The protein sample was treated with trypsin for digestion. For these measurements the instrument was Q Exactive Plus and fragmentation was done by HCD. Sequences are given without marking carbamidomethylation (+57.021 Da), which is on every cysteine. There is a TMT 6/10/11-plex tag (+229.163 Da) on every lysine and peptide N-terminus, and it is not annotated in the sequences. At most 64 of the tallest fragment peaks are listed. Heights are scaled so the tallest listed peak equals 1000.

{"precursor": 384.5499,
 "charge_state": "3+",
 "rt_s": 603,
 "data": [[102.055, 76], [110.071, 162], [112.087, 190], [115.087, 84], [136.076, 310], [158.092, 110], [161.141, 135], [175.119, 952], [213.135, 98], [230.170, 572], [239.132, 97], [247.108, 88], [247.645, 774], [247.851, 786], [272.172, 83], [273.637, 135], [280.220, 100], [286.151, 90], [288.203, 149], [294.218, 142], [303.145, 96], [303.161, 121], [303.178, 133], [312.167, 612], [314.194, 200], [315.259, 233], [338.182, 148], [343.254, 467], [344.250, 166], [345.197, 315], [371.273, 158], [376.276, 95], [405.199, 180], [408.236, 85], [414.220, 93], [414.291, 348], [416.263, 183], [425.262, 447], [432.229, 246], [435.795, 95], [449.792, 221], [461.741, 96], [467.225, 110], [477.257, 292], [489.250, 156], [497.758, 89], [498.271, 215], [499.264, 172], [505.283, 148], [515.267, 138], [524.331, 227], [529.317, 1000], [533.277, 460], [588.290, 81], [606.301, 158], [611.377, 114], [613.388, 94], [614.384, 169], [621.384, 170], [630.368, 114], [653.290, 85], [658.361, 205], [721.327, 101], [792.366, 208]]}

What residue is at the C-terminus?
Arginine (R).

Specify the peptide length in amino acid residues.
The peptide has 7 residues.

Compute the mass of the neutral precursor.
From (m/z − 1.00728) × 3 we get 1150.628 Da.

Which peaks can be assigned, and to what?
y1 175.119
y3^2 247.645
y4^2 312.167
y6^2 405.199
b1 343.254
b2 414.291
b3 529.317
b4 658.361
y1-NH3 158.092
y2-NH3 314.194
y3-NH3 477.257
y3-NH3^2 239.132
y4-NH3 606.301
y4-H2O^2 303.161
y5-NH3 721.327
y6-NH3 792.366
a1 315.259
a4 630.368
immonium E 102.055
immonium R-NH3 112.087
immonium Y 136.076
intact tag 230.170

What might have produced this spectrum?
* IADEYRR [0.99]

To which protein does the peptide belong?
Histone transcription regulator 3 homolog (CTHT_0035880, G0S723, Chaetomium thermophilum), residues 2191 to 2197.

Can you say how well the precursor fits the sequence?
By calculation the m/z is 384.5505, which means an error of -1.6 ppm.

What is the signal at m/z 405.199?
m/z 405.199 is assigned as y6^2, that is, the last 6 residues (ADEYRR), charge 2+.